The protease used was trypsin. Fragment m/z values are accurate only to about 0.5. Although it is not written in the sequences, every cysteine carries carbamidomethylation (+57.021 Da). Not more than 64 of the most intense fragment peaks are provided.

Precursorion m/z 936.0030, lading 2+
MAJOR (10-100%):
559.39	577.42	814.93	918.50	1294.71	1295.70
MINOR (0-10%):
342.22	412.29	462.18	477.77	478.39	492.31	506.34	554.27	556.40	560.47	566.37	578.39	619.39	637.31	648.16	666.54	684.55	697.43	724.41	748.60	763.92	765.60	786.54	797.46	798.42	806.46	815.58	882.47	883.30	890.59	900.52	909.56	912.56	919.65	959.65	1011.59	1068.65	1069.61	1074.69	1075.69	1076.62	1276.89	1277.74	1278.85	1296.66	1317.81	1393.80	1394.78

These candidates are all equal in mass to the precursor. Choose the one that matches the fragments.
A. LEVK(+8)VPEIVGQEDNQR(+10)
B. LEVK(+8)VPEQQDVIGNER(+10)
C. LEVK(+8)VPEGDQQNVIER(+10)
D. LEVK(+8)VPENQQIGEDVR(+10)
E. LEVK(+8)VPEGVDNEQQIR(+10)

Selected: E, LEVK(+8)VPEGVDNEQQIR(+10). For the b and y ions, the match counts are 10 for A, 11 for B, 12 for C, 11 for D and 18 for E.

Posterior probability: 99%
Peak assignments: 342.22 b3 | 478.39 b4 | 554.27 y4 | 559.39 b5-18 | 577.42 b5 | 578.39 b5+i | 648.16 y11(2+) | 765.60 y13(2+) | 797.46 y6 | 798.42 y6+i | 814.93 y14(2+) | 912.56 y7 | 959.65 b9 | 1068.65 y9 | 1069.61 y9+i | 1074.69 b10 | 1075.69 b10+i | 1294.71 y11 | 1295.70 y11+i | 1393.80 y12 | 1394.78 y12+i